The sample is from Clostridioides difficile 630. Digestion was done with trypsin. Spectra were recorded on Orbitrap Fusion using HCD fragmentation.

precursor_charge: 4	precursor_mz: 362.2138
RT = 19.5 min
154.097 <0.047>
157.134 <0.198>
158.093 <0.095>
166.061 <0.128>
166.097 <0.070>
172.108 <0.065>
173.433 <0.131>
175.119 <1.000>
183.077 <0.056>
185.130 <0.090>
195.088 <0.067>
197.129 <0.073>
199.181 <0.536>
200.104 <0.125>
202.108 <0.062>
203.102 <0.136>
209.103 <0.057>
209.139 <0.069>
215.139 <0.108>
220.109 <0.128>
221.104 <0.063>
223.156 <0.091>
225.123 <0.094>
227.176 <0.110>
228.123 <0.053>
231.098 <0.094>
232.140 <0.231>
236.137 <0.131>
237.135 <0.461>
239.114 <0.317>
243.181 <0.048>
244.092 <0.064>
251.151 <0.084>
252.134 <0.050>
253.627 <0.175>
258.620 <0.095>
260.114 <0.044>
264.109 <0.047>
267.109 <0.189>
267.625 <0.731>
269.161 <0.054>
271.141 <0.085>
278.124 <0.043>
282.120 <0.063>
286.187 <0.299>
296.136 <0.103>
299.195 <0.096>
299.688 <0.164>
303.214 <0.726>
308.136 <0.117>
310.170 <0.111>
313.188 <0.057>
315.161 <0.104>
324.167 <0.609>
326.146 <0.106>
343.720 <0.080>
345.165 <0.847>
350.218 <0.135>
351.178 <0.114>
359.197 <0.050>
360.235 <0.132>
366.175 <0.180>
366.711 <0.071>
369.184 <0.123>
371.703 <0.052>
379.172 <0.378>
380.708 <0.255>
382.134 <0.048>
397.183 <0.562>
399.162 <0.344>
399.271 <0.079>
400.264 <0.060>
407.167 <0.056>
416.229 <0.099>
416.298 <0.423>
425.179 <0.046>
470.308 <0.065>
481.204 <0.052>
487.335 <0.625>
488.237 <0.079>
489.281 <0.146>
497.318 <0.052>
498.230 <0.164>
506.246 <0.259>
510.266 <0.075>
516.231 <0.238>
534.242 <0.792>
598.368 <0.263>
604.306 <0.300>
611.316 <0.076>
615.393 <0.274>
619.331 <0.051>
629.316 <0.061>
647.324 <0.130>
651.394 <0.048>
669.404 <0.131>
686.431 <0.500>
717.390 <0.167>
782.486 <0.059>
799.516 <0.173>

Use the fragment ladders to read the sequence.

At charge 4+, a precursor m/z of 362.2138 gives a neutral mass of 1444.826 Da.

Start at 19.018 (water plus a proton) and follow the y series from the C-terminus:
y1 175.119: +156.101 = R
y2 303.214: +128.095 = K
y3 416.298: +113.084 = L/I
y4 487.335: +71.037 = A
y5 615.393: +128.058 = Q
y6 686.431: +71.038 = A
y7 799.516: +113.085 = L/I
Difference between MH+ and the last y ion: 646.32 = a gap of unknown composition

From a start of one proton (1.007), the b ions read from the N-terminal end:
b2 239.114: +238.107 = tentatively H + T, order unknown
b3 326.146: +87.032 = S
b4 397.183: +71.037 = A
b5 534.242: +137.059 = H
b6 647.324: +113.082 = L/I

Sequence with mass gaps: <gap 238.107>SAHLLAQALKR. Read L as L or I.

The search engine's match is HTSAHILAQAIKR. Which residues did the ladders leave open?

HT weighs 238.107, for the gap of 238.107.
Whole peptide: calculated 1444.826 Da, measured 1444.826.

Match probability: 0.99
Matched peaks:
175.119,y1
303.214,y2
416.298,y3
487.335,y4
615.393,y5
686.431,y6
343.720,y6(2+)
799.516,y7
400.264,y7(2+)
239.114,b2
326.146,b3
397.183,b4
534.242,b5
267.625,b5(2+)
647.324,b6
324.167,b6(2+)
380.708,b7(2+)
416.229,b8(2+)
158.093,y1-17
286.187,y2-17
399.271,y3-17
470.308,y4-17
598.368,y5-17
299.688,y5-17(2+)
669.404,y6-17
782.486,y7-17
221.104,b2-18
308.136,b3-18
379.172,b4-18
516.231,b5-18
258.620,b5-18(2+)
629.316,b6-18
315.161,b6-18(2+)
371.703,b7-18(2+)
506.246,a5
619.331,a6
157.134,int(LA-28)
172.108,int(AQ-28)
185.130,int(LA)
199.181,int(IL-28)
200.104,int(AQ)
209.103,int(AH)
223.156,int(HI-28)
227.176,int(IL)
251.151,int(HI)
271.141,int(AQA)
278.124,int(SAH-18)
296.136,int(SAH)
313.188,int(LAQ)